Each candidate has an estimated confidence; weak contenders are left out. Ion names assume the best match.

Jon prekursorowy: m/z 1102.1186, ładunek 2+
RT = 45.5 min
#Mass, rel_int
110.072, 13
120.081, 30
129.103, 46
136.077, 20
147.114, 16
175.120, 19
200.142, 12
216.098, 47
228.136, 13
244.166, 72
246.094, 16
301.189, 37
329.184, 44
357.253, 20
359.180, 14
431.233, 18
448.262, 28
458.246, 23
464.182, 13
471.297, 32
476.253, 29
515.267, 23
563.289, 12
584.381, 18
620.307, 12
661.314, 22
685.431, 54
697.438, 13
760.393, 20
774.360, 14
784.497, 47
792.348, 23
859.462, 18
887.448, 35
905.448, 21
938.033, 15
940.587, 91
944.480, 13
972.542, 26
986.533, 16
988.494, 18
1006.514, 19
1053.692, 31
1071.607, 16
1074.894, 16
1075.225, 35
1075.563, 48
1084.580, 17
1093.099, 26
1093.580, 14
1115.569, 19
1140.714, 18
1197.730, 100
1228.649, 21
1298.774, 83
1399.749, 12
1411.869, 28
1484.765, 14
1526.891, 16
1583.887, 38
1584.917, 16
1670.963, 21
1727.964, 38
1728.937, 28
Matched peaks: y1 +K = 147.114, y2 +P = 244.166, y3 +L = 357.253, y4 +N = 471.297, y5 +L = 584.381, y6 +T = 685.431, y7 +V = 784.497, y9 +GV = 940.587, y11 +SI = 1140.714, y12 +G = 1197.730, y13 +T = 1298.774, y14 +L = 1411.869, y15 +D = 1526.891, y16 +G = 1583.887, y17 +S = 1670.963, y18 +G = 1727.964, y19^2 +F = 938.033, b3 +TGG = 216.098, b4 +L = 329.184, b5 +F = 476.253, b7 +GS = 620.307, b9 +GD = 792.348, b10 +L = 905.448, y1-H2O = 129.103, y14-H2O^2 = 697.438, b5-H2O = 458.246, b6-H2O = 515.267, b9-H2O = 774.360, b11-H2O = 988.494, a4 = 301.189, a5 = 448.262, parent-H2O^2 = 1093.099, parent-NH3^2 = 1093.580, int(LN-CO) = 200.142, int(LN) = 228.136, imm F = 120.081
Best hit: TGGLFGSGDLTGSIGVVTLNLPK (confidence 0.90)
Modifications: none
Error: +15.0 ppm
Share of listed intensity explained: 67%
Cleavages seen: 18 of 22
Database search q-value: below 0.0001
Source protein: Anaerobic ribonucleoside-triphosphate reductase, putative (DVU_2947, Q727A8)
Position in protein: 390-412
Species: Nitratidesulfovibrio vulgaris
Measured neutral mass: 2202.223 Da

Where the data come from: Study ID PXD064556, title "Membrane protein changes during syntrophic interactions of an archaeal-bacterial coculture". Species in the dataset: Nitratidesulfovibrio vulgaris str. Hildenborough and Methanococcus maripaludis S2. Sample conditions: material: whole cells; medium: CCMA medium, anaerobic, 37 °C; time: stationary phase. The proteins had been digested by trypsin. Fragmentation: HCD; instrument: Orbitrap Exploris 480.